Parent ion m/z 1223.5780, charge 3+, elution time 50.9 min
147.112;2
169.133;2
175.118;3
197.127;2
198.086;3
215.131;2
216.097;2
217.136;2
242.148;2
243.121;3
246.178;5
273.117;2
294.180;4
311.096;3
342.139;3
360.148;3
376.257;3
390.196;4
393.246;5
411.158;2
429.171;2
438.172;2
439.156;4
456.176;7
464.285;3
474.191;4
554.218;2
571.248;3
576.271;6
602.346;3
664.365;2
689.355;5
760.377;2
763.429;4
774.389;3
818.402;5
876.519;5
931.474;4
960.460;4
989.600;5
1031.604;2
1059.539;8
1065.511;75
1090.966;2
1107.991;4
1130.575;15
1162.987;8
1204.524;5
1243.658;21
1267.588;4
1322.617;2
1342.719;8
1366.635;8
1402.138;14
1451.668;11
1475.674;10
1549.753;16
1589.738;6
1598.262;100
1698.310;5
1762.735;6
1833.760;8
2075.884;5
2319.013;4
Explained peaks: y(1) = 147.112, y(2) = 246.178, y(5) = 602.346, y(7) = 774.389, y(9) = 960.460, y(15) = 1762.735, y(16) = 1833.760, y(18) = 2075.884, y(24)(2+) = 1366.635, y(25)(2+) = 1402.138, y(26)(2+) = 1451.668, y(28)(2+) = 1549.753, y(29)(2+) = 1598.262, b(3) = 273.117, b(4) = 360.148, b(5) = 474.191, b(6) = 571.248, y(29)-17(2+) = 1589.738, b(4)-18 = 342.139, b(5)-18 = 456.176, b(6)-17 = 554.218, internal PV-28 = 169.133, internal PV = 197.127, internal SQ-18 = 198.086, internal SQ = 216.097, internal QL = 242.148, internal PPV = 294.180, internal PPVV = 393.246, internal DEHG = 439.156, internal PPVVA = 464.285
Proposed peptide: GSQSNPPVVAAEVILMEIAYEEDEHGEGDQLDVK, 90%
Calculated monoisotopic mass: 3667.7200 Da
Bond coverage: 15 of 33
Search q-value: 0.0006
Precursor neutral mass: 3667.712 Da
Order not fixed by the main ion series: G1-Q3, P7-V8, A11-M16, E17-I18, Y20-H25, G26-E27, G28-D29, Q30-D32

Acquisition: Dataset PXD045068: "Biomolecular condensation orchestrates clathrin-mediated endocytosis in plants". Sampled organism(s): Arabidopsis thaliana. Recorded for this sample: strain: PSB-D; material: cell suspension culture. The enzyme used for digestion was trypsin. MS instrument: Q Exactive.